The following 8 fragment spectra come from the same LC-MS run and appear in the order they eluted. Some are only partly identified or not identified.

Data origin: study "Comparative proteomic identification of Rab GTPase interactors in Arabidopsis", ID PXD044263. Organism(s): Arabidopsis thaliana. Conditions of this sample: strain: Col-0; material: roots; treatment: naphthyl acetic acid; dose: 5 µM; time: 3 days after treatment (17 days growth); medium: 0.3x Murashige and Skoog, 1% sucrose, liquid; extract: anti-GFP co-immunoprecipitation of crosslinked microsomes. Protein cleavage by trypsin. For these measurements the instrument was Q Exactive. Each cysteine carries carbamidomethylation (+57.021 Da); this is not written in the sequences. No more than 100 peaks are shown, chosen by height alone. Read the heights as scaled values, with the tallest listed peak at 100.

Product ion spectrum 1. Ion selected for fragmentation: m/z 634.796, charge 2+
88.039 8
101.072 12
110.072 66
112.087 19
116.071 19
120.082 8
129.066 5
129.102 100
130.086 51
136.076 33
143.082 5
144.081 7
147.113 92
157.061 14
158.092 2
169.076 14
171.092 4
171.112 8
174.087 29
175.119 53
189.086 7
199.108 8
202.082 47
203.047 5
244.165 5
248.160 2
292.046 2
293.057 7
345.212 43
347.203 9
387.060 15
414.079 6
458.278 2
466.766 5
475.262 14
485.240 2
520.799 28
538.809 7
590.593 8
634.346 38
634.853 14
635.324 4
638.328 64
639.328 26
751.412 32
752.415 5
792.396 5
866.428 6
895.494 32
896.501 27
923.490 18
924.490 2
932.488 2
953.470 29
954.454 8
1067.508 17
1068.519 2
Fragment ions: 175.12 -> y1 +R; 347.20 -> y3 +TA; 475.26 -> y4 +Q; 638.33 -> y5 +Y; 751.41 -> y6 +I; 866.43 -> y7 +D; 953.47 -> y8 +S; 1067.51 -> y9 +N; 202.08 -> b2 +NS; 158.09 -> y1-NH3; 174.09 -> a2; 88.04 -> imm(D); 101.07 -> imm(Q); 112.09 -> imm(R-NH3); 136.08 -> imm(Y); 639.33 -> y5 isotope; 752.42 -> y6 isotope; 1068.52 -> y9 isotope
Top hit: NSNSDIYQTAR (confident)
Observed mass: 1267.577 Da

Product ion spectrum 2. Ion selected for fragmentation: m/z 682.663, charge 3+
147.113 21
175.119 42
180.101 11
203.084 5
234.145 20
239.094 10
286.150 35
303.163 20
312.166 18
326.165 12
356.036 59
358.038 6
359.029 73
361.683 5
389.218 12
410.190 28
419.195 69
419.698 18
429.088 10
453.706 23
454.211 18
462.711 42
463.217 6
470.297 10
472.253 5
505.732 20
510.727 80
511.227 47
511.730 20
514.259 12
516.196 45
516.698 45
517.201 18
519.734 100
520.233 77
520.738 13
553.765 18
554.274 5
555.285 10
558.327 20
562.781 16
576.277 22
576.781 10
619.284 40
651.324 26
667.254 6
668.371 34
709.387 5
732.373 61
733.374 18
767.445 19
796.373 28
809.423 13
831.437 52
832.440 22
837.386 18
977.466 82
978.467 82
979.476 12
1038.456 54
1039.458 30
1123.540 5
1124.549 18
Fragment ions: 147.11 -> y1 +K; 389.22 -> y4 +AGN; 796.37 -> y7 +IM(+15.99)M(+15.99); 514.26 -> b4; 651.32 -> b5 +H; 326.17 -> b5++; 361.68 -> b6++ +A; 837.39 -> b7 +D; 419.20 -> b7++; 462.71 -> b8++ +S; 1038.46 -> b9 +N; 519.73 -> b9++; 576.28 -> b10++ +I; 472.25 -> y5-CH4SO; 619.28 -> y6-CH4SO; 732.37 -> y7-CH4SO; 831.44 -> y8-CH4SO; 410.19 -> b7-H2O++; 453.71 -> b8-H2O++; 510.73 -> b9-H2O++; 419.70 -> b7++ isotope; 454.21 -> b8-H2O++ isotope; 463.22 -> b8++ isotope; 511.23 -> b9-H2O++ isotope; 511.73 -> b9-H2O++ 2nd isotope; 520.23 -> b9++ isotope; 520.74 -> b9++ 2nd isotope; 576.78 -> b10++ isotope; 733.37 -> y7-CH4SO isotope; 832.44 -> y8-CH4SO isotope; 1039.46 -> b9 isotope
Top hit: ELRDHADSNIVIM(+15.99)M(+15.99)AGNK (confident)
Observed mass: 2044.967 Da

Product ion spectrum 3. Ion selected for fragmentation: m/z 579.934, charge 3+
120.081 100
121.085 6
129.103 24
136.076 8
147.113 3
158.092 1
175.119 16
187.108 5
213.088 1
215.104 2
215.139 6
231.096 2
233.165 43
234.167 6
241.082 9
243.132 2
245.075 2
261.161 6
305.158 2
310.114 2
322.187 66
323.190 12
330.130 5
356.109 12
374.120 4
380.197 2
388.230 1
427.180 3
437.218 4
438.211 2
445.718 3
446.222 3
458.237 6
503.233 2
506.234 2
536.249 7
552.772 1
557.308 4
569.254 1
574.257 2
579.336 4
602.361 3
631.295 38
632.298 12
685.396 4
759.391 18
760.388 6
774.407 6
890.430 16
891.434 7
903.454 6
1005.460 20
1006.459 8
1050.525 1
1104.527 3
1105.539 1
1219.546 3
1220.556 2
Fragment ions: 175.12 -> y1 +R; 322.19 -> y2 +F; 437.22 -> y3 +D; 631.30 -> y5 +GH; 759.39 -> y6 +K; 380.20 -> y6++; 890.43 -> y7 +M; 445.72 -> y7++; 1005.46 -> y8 +D; 503.23 -> y8++; 1104.53 -> y9 +V; 552.77 -> y9++; 1219.55 -> y10 +D; 261.16 -> b2 +FL; 158.09 -> y1-NH3; 305.16 -> y2-NH3; 233.17 -> a2; 574.26 -> parent-NH3+++; 187.11 -> int. DV-CO; 215.10 -> int. DV; 245.08 -> int. ED; 310.11 -> int. GHD; 330.13 -> int. DVD; 356.11 -> int. EED-H2O; 374.12 -> int. EED; 438.21 -> int. KGHD; 120.08 -> imm(F); 121.09 -> imm(F) isotope; 234.17 -> a2 isotope; 323.19 -> y2 isotope; 446.22 -> y7++ isotope; 632.30 -> y5 isotope; 760.39 -> y6 isotope; 891.43 -> y7 isotope; 1006.46 -> y8 isotope; 1105.54 -> y9 isotope; 1220.56 -> y10 isotope
Top hit: FLEEDVDMKGHDFR (confident)
From protein: Cytochrome P450 98A3 (CYP98A3, O22203)
Residues: 414-427
Observed mass: 1736.780 Da
Apparently also in the isolation window: TRAEVKFEGDTLVNR, 3+, precursor 578.98. Ions: 388.23 -> y3; 458.24 -> b4; 557.31 -> b5; 602.36 -> y5; 685.40 -> b6; 774.41 -> y7; 903.45 -> y8; 1050.53 -> y9

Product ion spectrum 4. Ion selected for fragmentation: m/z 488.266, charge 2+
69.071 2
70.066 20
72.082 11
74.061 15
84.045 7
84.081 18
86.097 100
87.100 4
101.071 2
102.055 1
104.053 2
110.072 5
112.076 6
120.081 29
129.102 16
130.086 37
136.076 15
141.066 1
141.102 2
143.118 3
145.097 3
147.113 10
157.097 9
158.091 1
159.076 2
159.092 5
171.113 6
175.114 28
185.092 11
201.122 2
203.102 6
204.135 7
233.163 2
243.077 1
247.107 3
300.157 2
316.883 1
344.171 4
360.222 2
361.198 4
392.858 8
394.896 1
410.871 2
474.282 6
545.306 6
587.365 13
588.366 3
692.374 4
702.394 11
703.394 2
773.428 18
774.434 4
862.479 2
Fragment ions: 361.20 -> y2 +WR; 474.28 -> y3 +L; 587.37 -> y4 +L; 702.39 -> y5 +D; 773.43 -> y6 +A; 203.10 -> b2 +TT; 158.09 -> y1-NH3; 344.17 -> y2-NH3; 185.09 -> b2-H2O; 74.06 -> a1; 300.16 -> int. ADL; 86.10 -> imm(L/I); 159.09 -> imm(W); 87.10 -> imm(L/I) isotope; 588.37 -> y4 isotope; 703.39 -> y5 isotope; 774.43 -> y6 isotope
Top hit: TTADLLWR (confident)
Observed mass: 974.517 Da

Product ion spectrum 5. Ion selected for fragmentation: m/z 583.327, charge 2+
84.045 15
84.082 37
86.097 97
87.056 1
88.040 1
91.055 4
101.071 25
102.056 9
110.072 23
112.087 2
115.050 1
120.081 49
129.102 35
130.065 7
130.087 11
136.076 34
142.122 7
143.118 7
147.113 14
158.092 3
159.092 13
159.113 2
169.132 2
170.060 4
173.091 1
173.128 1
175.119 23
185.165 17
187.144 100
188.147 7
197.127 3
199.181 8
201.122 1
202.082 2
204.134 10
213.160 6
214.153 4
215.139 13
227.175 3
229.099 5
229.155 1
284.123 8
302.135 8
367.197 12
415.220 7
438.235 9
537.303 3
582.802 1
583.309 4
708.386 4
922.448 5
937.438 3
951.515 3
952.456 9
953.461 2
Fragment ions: 147.11 -> y1 +K; 204.13 -> y2 +G; 367.20 -> y3 +Y; 438.24 -> y4 +A; 537.30 -> y5 +V; 951.52 -> y9; 215.14 -> b2 +TI; 129.10 -> y1-H2O; 130.09 -> y1-NH3; 197.13 -> b2-H2O; 187.14 -> a2; 185.17 -> int. VI-CO; 213.16 -> int. VI; 284.12 -> int. DSV-H2O; 302.14 -> int. DSV; 415.22 -> int. IDSV; 84.08 -> imm(K-NH3); 86.10 -> imm(L/I); 88.04 -> imm(D); 136.08 -> imm(Y); 188.15 -> a2 isotope
Top hit: TIDSVIVAYGK (leaning); alternatively TLDSVIVAYGK (doubtful)
The sequence fits with Ile and with Leu.
Observed mass: 1164.639 Da

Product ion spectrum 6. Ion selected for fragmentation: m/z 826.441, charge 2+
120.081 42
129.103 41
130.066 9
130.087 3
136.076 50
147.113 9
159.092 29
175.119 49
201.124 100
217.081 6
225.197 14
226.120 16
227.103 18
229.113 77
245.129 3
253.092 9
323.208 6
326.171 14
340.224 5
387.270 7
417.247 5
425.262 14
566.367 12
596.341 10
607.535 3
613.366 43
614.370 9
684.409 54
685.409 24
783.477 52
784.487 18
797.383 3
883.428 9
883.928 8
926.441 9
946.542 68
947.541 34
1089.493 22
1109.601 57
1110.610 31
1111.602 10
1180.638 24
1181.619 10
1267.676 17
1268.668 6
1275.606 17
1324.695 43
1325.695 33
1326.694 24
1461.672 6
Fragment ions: 175.12 -> y1 +R; 387.27 -> y3 +VL; 613.37 -> y5 +PE; 684.41 -> y6 +A; 783.48 -> y7 +V; 946.54 -> y8 +Y; 1109.60 -> y9 +Y; 1180.64 -> y10 +A; 1267.68 -> y11 +S; 1324.70 -> y12 +G; 596.34 -> y5-NH3; 201.12 -> a2; 227.10 -> int. PE; 326.17 -> int. PEV; 136.08 -> imm(Y); 614.37 -> y5 isotope; 685.41 -> y6 isotope; 784.49 -> y7 isotope; 947.54 -> y8 isotope; 1110.61 -> y9 isotope; 1268.67 -> y11 isotope; 1325.70 -> y12 isotope; 1326.69 -> y12 2nd isotope
Top hit: DIVGSAYYVAPEVLR (confident)
Observed mass: 1650.867 Da

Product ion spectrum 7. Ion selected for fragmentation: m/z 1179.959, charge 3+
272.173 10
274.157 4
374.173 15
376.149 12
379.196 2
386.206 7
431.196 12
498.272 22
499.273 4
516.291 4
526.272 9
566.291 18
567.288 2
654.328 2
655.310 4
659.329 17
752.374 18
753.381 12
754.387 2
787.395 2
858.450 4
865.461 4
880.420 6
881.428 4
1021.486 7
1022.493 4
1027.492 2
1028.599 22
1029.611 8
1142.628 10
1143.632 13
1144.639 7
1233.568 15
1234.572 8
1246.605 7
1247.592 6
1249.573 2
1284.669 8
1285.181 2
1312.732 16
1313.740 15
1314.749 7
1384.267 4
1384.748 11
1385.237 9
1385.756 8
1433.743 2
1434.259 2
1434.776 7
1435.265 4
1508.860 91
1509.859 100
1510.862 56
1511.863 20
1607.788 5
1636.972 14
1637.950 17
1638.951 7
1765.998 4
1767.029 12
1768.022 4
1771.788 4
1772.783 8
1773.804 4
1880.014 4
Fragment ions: 272.17 -> y2 +PR; 516.29 -> y4 +ML; 1028.60 -> y9; 1142.63 -> y10 +N; 1312.73 -> y12 +GI; 1508.86 -> y14 +PV; 1636.97 -> y15 +K; 1766.00 -> y16 +E; 1433.74 -> y26++; 858.45 -> b8; 379.20 -> b4-NH3; 526.27 -> b5-NH3; 654.33 -> b6-H2O; 655.31 -> b6-NH3; 374.17 -> int. PFE; 431.20 -> int. GPFE; 1029.61 -> y9 isotope; 1143.63 -> y10 isotope; 1144.64 -> y10 2nd isotope; 1313.74 -> y12 isotope; 1314.75 -> y12 2nd isotope; 1509.86 -> y14 isotope; 1510.86 -> y14 2nd isotope; 1511.86 -> y14 3rd isotope
Top hit: QLGPFEVSLSQDETQLEKPVGINGLQTLMLPR (fairly confident)
Observed mass: 3536.855 Da

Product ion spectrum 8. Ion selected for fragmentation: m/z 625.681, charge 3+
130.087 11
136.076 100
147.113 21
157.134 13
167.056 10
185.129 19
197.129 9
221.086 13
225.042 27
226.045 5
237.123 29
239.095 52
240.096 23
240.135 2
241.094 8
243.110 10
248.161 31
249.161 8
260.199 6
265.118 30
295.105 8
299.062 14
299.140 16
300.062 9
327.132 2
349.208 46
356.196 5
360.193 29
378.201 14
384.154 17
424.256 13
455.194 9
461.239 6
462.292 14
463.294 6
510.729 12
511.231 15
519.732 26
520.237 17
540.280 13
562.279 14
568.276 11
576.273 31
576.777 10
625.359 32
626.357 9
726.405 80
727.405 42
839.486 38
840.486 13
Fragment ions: 147.11 -> y1 +K; 248.16 -> y2 +T; 349.21 -> y3 +T; 462.29 -> y4 +L; 726.41 -> y6 +TY; 839.49 -> y7 +I; 185.13 -> b2 +LA; 568.28 -> b5 +YYG; 130.09 -> y1-NH3; 157.13 -> a2; 540.28 -> a5; 237.12 -> int. TY-CO; 243.11 -> int. AGN; 265.12 -> int. TY; 299.14 -> int. YY-CO; 327.13 -> int. YY; 356.20 -> int. IAGN; 360.19 -> int. ITY-H2O; 378.20 -> int. ITY; 384.15 -> int. YYG; 455.19 -> int. AYYG; 136.08 -> imm(Y); 463.29 -> y4 isotope; 727.41 -> y6 isotope; 840.49 -> y7 isotope
Top hit: LAYYGIAGNLITYLTTK (confident)
From protein: Protein NRT1/ PTR FAMILY 8.3 (NPF8.3, P46032)
Residues: 60-76
Observed mass: 1874.021 Da